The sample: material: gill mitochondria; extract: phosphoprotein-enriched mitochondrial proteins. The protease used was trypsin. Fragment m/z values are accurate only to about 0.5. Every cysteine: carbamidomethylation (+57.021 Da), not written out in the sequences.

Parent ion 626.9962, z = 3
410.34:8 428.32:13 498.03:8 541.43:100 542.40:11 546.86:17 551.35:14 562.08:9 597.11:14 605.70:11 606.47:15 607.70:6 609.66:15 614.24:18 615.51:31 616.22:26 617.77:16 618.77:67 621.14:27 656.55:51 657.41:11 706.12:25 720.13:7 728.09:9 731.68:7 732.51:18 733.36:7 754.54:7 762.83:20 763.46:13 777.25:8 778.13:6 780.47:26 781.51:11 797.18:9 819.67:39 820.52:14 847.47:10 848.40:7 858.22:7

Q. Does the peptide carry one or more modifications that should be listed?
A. No, none.

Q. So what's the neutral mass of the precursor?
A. (m/z − 1.00728) × 3 = 1877.967 Da.

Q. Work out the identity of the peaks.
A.
m/z 541.43: y9++
m/z 546.86: y14+++
m/z 551.35: b5-NH3
m/z 605.70: y10++
m/z 621.14: precursor-H2O+++
m/z 656.55: y11++
m/z 706.12: y12++
m/z 732.51: y6
m/z 733.36: y6 isotope
m/z 762.83: y13++
m/z 780.47: b7-H2O
m/z 781.51: b7-H2O isotope
m/z 819.67: y14++
m/z 847.47: y7
m/z 848.40: y7 isotope

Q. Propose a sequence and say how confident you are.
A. QILNVTEPHDIETIEK - 99%

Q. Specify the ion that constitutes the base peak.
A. The signal at m/z 541.43 corresponds to y9++, namely the last 9 residues (PHDIETIEK), charge 2+.

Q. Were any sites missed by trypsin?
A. No missed sites.